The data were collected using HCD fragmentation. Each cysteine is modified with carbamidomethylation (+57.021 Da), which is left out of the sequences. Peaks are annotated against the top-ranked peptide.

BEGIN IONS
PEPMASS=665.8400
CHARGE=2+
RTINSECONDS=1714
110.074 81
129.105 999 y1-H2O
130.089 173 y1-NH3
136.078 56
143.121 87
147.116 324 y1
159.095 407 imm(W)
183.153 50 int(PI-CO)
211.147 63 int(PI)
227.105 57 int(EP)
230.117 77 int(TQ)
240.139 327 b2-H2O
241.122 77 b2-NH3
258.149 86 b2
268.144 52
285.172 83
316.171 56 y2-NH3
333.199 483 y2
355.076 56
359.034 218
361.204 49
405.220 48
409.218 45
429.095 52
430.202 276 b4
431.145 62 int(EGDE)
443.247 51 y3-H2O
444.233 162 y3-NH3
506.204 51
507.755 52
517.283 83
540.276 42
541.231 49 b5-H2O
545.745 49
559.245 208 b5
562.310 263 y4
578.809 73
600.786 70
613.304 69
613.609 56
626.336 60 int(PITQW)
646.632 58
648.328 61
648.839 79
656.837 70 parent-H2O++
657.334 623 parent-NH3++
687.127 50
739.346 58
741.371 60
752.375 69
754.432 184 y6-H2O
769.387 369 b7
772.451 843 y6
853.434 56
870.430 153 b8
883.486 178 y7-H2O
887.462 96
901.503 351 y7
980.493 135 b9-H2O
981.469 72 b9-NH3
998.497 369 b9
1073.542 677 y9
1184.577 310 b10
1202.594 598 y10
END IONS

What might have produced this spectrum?
KEGDEPITQWK (99%)